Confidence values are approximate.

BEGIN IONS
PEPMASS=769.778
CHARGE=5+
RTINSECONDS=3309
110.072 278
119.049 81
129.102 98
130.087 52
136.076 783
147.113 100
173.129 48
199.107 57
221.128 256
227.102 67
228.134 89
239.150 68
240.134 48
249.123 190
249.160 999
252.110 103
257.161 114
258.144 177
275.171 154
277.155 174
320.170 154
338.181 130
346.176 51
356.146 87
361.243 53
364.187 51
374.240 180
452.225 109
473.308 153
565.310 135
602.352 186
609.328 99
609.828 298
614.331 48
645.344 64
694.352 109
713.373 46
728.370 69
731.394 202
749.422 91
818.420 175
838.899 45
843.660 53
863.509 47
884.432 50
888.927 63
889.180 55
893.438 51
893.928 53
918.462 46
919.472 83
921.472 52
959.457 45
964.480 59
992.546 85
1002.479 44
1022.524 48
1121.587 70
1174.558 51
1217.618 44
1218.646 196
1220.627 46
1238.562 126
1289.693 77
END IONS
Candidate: YISIHNLEASLGVHTYELAMNHLGDM[Oxidation]TSEEVVQK
Estimated confidence: highly likely, 85%
Not ruled out: anything else [less likely, 15%]
Formula: C167H262N44O56S2; Calculated mass: 3843.8448 Da; Protein: Cathepsin K (CTSK, P43235); Protein positions: 56-89; Precursor neutral mass: 3843.854 Da
Interpreted peaks: 110.072 imm(H), 129.102 y1-H2O, 130.087 y1-NH3, 136.076 imm(Y), 147.113 y1, 228.134 int(NL), 249.160 a2, 252.110 int(HN), 257.161 y2-H2O, 258.144 y2-NH3, 275.171 y2, 277.155 b2, 320.170 int(SIH-H2O), 338.181 int(SIH), 346.176 b3-H2O, 364.187 b3, 374.240 y3, 452.225 int(SIHN), 473.308 y4, 602.352 y5, 614.331 b5, 728.370 b6, 731.394 y6, 818.420 y7, 919.472 y8, 959.457 y17++, 964.480 b17++, 1174.558 y11-CH4SO, 1238.562 y11

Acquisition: Sample origin: Homo sapiens. Cleavage enzyme: trypsin. Frag. method: HCD.